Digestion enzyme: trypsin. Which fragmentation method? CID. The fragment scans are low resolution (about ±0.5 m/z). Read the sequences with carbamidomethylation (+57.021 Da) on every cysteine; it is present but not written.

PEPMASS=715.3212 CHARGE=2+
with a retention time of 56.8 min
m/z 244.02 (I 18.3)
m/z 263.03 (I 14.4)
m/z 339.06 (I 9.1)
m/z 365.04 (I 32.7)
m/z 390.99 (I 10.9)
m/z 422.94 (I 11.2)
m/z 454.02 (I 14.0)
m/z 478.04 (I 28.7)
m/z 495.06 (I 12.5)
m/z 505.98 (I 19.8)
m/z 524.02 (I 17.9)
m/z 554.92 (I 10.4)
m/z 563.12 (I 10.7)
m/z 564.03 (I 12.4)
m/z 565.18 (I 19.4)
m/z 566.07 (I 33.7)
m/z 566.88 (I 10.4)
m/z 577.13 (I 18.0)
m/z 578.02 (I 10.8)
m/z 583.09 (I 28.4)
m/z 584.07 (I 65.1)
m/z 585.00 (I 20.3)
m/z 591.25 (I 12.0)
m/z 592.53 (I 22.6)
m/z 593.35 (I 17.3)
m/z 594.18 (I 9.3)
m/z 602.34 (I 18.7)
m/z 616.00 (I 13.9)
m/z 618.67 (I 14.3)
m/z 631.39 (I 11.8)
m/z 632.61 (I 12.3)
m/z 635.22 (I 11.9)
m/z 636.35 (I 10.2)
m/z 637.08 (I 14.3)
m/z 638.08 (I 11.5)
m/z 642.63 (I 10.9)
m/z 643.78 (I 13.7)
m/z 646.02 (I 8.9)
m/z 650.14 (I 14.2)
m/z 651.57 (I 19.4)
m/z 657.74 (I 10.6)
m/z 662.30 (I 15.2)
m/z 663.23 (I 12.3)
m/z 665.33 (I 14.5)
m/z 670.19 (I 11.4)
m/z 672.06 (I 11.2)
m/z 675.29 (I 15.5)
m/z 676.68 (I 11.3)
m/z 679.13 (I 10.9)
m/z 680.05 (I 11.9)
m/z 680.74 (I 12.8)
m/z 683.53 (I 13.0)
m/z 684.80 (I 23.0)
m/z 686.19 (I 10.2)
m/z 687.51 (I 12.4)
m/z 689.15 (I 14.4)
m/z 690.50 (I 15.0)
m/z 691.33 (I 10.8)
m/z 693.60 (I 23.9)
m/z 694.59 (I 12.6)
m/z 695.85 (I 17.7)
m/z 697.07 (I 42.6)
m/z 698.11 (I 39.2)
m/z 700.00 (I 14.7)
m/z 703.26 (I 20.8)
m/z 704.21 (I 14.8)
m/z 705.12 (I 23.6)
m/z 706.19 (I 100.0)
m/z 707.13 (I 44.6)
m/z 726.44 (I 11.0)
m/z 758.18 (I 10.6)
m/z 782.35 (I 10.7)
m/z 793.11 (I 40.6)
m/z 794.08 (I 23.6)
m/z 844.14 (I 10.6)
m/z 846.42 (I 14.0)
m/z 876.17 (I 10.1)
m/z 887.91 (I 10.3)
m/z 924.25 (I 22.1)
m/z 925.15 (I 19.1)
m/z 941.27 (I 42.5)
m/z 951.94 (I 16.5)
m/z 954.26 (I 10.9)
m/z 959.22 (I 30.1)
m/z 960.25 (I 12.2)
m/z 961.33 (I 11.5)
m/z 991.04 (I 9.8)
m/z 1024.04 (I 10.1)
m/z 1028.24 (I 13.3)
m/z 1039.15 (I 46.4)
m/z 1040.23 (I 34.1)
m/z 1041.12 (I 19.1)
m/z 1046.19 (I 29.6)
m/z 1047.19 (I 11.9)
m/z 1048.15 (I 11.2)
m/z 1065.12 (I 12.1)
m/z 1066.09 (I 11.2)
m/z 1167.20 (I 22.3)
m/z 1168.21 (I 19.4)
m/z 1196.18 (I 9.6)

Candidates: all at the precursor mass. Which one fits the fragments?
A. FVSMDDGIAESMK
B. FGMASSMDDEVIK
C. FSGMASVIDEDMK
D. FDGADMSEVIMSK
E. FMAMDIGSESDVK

Choose D, FDGADMSEVIMSK.

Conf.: high
Ion assignments: y3 = 365.04; y4 = 478.04; y5 = 577.13; y7 = 793.11; y8 = 924.25; y9 = 1039.15; y11++ = 584.07; b2 = 263.03; b4 = 390.99; b5 = 505.98; b6 = 637.08; y6-NH3 = 689.15; y7 isotope = 794.08; y9 isotope = 1040.23